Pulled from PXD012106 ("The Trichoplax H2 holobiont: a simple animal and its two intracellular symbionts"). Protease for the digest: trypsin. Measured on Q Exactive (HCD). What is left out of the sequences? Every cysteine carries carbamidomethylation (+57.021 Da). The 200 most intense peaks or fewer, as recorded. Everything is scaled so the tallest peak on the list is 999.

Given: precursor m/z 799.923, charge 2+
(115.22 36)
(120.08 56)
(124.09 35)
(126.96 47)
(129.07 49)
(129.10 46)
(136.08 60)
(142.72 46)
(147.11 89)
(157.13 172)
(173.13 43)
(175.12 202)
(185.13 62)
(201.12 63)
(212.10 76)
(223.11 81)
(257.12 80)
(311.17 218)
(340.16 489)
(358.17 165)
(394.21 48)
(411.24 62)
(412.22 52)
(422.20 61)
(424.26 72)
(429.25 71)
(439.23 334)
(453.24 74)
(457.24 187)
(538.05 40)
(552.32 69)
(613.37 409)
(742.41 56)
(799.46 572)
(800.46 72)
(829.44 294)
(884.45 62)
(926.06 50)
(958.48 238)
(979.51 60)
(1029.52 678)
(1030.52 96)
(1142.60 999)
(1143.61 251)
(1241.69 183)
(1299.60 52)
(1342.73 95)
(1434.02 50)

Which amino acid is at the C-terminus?
Residue: arginine (R).

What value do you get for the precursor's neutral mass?
The neutral mass is 1597.831 Da, from (m/z − 1.00728) × 2.

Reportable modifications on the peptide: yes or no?
Modifications to report: none.

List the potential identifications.
GAQTVIAESEPEVLR
Confidence: confident

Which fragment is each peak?
175.12 is y1 | 613.37 is y5 | 742.41 is y6 | 829.44 is y7 | 958.48 is y8 | 1029.52 is y9 | 1142.60 is y10 | 1241.69 is y11 | 1342.73 is y12 | 129.07 is b2 | 257.12 is b3 | 358.17 is b4 | 457.24 is b5 | 340.16 is b4-H2O | 439.23 is b5-H2O | 552.32 is b6-H2O | 429.25 is a5 | 157.13 is int. IA-CO | 173.13 is int. TV-CO | 185.13 is int. IA | 201.12 is int. TV | 1030.52 is y9 13C | 1143.61 is y10 13C

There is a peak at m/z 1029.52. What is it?
The peak at m/z 1029.52 comes from y9, that is, the last 9 residues (AESEPEVLR), charge 1+.

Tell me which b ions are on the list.
b2, b3, b4 and b5.

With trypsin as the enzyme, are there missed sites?
No, none.

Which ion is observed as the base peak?
Peak at m/z 1142.60, assigned y10: the last 10 residues (IAESEPEVLR), charge 1+.